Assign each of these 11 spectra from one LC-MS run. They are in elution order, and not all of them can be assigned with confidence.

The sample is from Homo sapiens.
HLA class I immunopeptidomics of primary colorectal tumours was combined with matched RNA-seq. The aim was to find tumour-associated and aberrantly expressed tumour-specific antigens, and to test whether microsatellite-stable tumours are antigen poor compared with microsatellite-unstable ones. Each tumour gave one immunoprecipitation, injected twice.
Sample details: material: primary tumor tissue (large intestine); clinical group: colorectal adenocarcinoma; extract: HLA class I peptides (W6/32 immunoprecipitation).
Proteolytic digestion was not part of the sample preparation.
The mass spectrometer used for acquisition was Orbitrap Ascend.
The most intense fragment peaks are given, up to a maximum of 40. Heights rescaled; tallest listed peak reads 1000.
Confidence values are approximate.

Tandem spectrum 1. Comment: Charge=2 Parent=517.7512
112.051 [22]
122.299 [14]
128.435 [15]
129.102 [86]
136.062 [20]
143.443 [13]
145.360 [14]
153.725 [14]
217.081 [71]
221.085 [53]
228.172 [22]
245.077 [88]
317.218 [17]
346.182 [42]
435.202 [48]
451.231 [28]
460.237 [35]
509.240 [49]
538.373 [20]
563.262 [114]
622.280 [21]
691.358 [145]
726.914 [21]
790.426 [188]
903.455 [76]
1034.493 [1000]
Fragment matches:
m/z 435.202: y(3) +ERM
m/z 563.262: y(4) +Q
m/z 691.358: y(5) +K
m/z 346.182: y(5)^2
m/z 790.426: y(6) +V
m/z 460.237: y(7)^2 +E
m/z 245.077: b(2) +DE
m/z 451.231: y(7)-H2O^2
m/z 217.081: a(2)
m/z 509.240: precursor-NH3^2
m/z 1034.493: precursor
Ranked matches:
* DEVKQERM - 99%
Order not fixed by the main ion series: E6-M8

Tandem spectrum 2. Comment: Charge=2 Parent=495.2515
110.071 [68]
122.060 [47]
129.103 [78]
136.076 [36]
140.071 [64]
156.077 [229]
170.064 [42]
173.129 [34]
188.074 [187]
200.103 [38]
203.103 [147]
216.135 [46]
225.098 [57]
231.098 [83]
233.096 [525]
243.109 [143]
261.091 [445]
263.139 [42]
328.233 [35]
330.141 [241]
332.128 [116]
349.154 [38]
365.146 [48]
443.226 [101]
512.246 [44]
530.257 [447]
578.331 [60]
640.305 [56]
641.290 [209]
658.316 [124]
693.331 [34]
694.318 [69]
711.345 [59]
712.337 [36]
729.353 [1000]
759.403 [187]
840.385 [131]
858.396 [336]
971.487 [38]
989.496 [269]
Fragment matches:
m/z 759.403: y(6)
m/z 231.098: b(2) +TE
m/z 203.103: a(2)
m/z 989.496: precursor
m/z 136.076: Imm-Y
Ranked matches:
* TESKFSKY - 35%
* FPPTTGGAEL - 30%
The evidence is split between these peptides.

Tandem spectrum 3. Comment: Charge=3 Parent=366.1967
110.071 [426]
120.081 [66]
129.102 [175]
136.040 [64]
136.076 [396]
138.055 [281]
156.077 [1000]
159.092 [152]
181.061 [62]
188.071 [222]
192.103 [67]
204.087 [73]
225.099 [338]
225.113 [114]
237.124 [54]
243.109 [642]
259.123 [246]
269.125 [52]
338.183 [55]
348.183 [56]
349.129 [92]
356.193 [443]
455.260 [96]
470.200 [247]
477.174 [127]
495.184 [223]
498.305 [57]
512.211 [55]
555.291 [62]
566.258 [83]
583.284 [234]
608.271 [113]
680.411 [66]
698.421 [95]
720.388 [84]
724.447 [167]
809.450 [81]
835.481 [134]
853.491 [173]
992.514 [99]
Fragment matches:
m/z 156.077: y(1) +H
m/z 243.109: y(2) +S
m/z 356.193: y(3) +I
m/z 455.260: y(4) +V
m/z 724.447: y(6) +RL
m/z 853.491: y(7) +E
m/z 225.099: y(2)-H2O
m/z 338.183: y(3)-H2O
m/z 835.481: y(7)-H2O
m/z 512.211: b(4)-NH3
m/z 498.305: internal ERLV
m/z 110.071: Imm-H
Ranked matches:
* NEERLVISH - 99%
Order not fixed by the main ion series: N1-E2, R4-L5

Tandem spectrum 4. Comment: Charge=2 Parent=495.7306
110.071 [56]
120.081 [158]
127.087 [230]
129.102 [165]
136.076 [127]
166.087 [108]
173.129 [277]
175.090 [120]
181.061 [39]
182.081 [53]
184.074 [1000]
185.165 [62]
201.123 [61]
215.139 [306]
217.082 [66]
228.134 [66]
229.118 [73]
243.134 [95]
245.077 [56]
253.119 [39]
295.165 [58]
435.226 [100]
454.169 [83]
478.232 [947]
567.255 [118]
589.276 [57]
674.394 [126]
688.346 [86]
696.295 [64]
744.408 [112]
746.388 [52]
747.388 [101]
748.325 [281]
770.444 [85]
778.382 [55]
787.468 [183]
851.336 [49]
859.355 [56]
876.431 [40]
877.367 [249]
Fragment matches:
m/z 182.081: y(1) +Y
m/z 295.165: y(2) +L
m/z 748.325: y(6)
m/z 877.367: y(7) +E
m/z 243.134: b(2) +LE
m/z 696.295: b(6)
m/z 859.355: y(7)-H2O
m/z 215.139: a(2)
m/z 454.169: internal DNSH
m/z 110.071: Imm-H
m/z 136.076: Imm-Y
Ranked matches:
* LEDNSHLY - 90%
* LEDNHSYI - 5%
The evidence is split between these peptides.
Order not fixed by the main ion series: D3-H6

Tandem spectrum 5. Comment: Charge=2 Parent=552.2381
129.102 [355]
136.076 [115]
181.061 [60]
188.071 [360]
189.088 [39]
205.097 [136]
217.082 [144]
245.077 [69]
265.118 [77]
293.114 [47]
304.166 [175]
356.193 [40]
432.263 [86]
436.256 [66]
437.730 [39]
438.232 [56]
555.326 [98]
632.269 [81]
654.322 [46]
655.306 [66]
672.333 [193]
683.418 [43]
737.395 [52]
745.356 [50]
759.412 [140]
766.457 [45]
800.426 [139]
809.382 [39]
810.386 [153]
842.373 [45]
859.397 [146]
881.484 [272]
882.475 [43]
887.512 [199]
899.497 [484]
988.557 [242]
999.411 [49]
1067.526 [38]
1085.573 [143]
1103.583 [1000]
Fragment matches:
m/z 356.193: y(3) +HSL
m/z 632.269: y(5) +M[Oxidation]E
m/z 745.356: y(6) +L
m/z 859.397: y(7) +N
m/z 245.077: b(2) +DE
m/z 842.373: y(7)-NH3
m/z 217.082: a(2)
Ranked matches:
* DENLM[Oxidation]EHSL - 90%
Order not fixed by the main ion series: D1-E2, M5-E6, H7-L9
Further peaks fit a co-eluting peptide: DTKNNVKVW/2 at m/z 552.30, with y(1) 205.097, y(2) 304.166, y(3) 432.263, b(6) 672.333, y(6) 759.412, b(7) 800.426, y(7) 887.512, b(8) 899.497, y(8) 988.557

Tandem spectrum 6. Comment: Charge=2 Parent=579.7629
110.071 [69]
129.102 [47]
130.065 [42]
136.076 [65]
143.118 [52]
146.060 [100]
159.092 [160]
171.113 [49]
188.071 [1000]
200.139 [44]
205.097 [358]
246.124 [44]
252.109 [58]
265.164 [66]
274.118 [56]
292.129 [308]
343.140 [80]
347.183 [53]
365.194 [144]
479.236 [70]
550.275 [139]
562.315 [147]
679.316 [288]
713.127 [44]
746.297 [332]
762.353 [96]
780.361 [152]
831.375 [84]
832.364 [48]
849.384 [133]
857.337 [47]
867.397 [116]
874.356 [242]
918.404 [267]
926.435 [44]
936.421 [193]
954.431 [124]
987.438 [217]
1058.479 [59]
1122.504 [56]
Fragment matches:
m/z 205.097: y(1) +W
m/z 292.129: y(2) +S
m/z 365.194: b(3) +NLH
m/z 479.236: b(4) +N
m/z 550.275: b(5) +A
m/z 679.316: b(6) +E
m/z 780.361: b(7) +T
m/z 867.397: b(8) +S
m/z 954.431: b(9) +S
m/z 274.118: y(2)-H2O
m/z 347.183: b(3)-H2O
m/z 762.353: b(7)-H2O
m/z 849.384: b(8)-H2O
m/z 936.421: b(9)-H2O
m/z 200.139: a(2)
m/z 926.435: a(9)
m/z 252.109: internal HN
m/z 110.071: Imm-H
m/z 159.092: Imm-W
Ranked matches:
* NLHNAETSSW - 99%
Order not fixed by the main ion series: N1-H3

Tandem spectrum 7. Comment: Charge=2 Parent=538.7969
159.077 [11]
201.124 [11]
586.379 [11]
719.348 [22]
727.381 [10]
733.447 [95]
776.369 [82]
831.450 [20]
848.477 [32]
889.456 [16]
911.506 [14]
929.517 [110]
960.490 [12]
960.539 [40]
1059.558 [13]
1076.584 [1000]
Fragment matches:
m/z 733.447: y(6)
m/z 848.477: y(7) +D
m/z 727.381: b(6)
m/z 911.506: b(8) +IA
m/z 831.450: y(7)-NH3
m/z 960.490: y(8)-NH3
m/z 201.124: a(2)
m/z 1076.584: precursor
Ranked matches:
* VEDARRIAF - 90%
Order not fixed by the main ion series: V1-E2, A4-R6, I7-A8

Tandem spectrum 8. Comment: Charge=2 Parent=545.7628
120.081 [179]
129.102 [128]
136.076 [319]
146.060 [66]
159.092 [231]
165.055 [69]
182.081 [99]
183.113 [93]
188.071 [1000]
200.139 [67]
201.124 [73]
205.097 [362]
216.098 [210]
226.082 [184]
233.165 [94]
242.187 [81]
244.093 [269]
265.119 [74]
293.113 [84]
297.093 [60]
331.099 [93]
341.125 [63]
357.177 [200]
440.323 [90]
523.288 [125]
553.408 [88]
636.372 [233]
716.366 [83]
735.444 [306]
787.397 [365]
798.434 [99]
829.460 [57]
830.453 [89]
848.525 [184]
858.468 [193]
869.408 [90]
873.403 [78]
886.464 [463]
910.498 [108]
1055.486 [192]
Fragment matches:
m/z 205.097: y(1) +W
m/z 869.408: b(9)-NH3
m/z 200.139: a(2)
m/z 159.092: Imm-W
Ranked matches:
* QVLDSATGNW - 60%

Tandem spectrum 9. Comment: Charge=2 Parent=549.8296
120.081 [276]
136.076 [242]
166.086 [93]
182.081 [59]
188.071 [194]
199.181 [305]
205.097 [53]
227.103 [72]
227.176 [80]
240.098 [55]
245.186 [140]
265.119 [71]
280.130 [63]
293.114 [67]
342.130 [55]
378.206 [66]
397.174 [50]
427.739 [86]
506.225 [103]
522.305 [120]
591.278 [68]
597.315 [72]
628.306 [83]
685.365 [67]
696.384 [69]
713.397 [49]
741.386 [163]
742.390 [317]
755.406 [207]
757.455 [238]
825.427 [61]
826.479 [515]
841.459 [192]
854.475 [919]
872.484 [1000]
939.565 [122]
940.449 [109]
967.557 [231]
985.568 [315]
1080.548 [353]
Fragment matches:
m/z 245.186: y(2) +LL
m/z 757.455: y(6)
m/z 872.484: y(7) +D
m/z 985.568: y(8) +L
m/z 227.176: b(2) +IL
m/z 755.406: b(6)
m/z 378.206: b(6)^2
m/z 854.475: b(7) +V
m/z 427.739: b(7)^2
m/z 967.557: b(8) +L
m/z 199.181: a(2)
m/z 826.479: a(7)
m/z 939.565: a(8)
Ranked matches:
* ILDERQVLL - 99%
Order not fixed by the main ion series: E4-Q6

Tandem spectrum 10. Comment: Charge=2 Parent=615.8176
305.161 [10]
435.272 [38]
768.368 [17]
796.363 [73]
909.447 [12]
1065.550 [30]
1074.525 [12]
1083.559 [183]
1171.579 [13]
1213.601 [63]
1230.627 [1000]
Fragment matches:
m/z 435.272: y(3) +IRF
m/z 1074.525: y(8)
m/z 796.363: b(6)
m/z 909.447: b(7) +I
m/z 1065.550: b(8) +R
m/z 305.161: y(2)-NH3
m/z 768.368: a(6)
m/z 1230.627: precursor
Ranked matches:
* RAFEYEIRF - 90%
Order not fixed by the main ion series: A2-E6

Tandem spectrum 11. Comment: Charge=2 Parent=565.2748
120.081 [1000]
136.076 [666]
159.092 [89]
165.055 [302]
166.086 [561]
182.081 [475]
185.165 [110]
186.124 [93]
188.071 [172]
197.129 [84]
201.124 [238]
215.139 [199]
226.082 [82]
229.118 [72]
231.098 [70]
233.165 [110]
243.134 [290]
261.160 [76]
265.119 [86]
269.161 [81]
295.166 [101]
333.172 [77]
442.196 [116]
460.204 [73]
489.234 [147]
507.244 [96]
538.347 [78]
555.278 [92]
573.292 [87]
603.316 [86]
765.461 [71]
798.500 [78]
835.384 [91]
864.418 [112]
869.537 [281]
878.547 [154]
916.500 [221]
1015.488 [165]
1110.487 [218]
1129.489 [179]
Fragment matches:
m/z 182.081: y(1) +Y
m/z 295.166: y(2) +L
m/z 231.098: b(2) +TE
m/z 460.204: b(4) +QT
m/z 573.292: b(5) +L
m/z 835.384: b(7) +FD
m/z 442.196: b(4)-H2O
m/z 555.278: b(5)-H2O
m/z 120.081: Imm-F
m/z 136.076: Imm-Y
Ranked matches:
* TEQTLFDLY - 99%
Order not fixed by the main ion series: T1-E2, Q3-T4, F6-D7